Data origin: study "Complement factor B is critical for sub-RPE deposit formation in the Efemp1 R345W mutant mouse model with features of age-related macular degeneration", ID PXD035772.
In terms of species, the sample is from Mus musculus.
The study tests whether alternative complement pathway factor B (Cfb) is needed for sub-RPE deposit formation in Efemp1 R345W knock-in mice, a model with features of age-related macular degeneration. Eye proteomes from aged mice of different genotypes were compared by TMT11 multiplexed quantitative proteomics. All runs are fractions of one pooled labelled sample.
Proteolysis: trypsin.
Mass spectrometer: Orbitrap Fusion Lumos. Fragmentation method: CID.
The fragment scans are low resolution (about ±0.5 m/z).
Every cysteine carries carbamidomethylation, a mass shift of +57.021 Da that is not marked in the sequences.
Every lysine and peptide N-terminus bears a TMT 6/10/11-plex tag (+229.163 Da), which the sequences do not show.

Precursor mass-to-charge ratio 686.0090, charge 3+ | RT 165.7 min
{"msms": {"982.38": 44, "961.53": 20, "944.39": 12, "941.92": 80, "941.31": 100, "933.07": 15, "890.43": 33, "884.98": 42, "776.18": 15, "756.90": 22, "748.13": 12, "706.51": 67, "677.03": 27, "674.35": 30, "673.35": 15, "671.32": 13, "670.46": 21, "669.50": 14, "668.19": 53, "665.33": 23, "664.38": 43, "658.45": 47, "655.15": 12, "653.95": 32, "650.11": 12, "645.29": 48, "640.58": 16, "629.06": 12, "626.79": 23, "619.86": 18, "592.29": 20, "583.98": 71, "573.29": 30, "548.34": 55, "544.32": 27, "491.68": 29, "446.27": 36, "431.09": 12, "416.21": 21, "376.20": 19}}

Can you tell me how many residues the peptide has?
The peptide is 16 residues long.

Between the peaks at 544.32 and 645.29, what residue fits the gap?
It works out to 100.97, which fits threonine (T) (residue mass 101.05).

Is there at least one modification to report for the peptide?
No modifications to list.

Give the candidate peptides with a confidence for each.
GTFTDCALANMTQQIR (99%)

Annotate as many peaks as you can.
| m/z | ion |
|---|---|
| 416.21 | y3 |
| 544.32 | y4 |
| 548.34 | b8²⁺ |
| 573.29 | y10²⁺ |
| 583.98 | b9²⁺ |
| 645.29 | y5 |
| 706.51 | b11²⁺ |
| 756.90 | b12²⁺ |
| 884.98 | b14²⁺ |
| 890.43 | y7 |
| 941.31 | b15²⁺ |
| 944.39 | y8-NH3 |
| 961.53 | y8 |
| 982.38 | b7 |

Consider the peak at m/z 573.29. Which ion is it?
m/z 573.29 is identified as y10²⁺, representing the last 10 residues (ALANMTQQIR), charge 2+.

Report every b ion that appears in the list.
b7, b8, b9, b11, b12, b14 and b15.

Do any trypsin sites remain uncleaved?
Count: 0.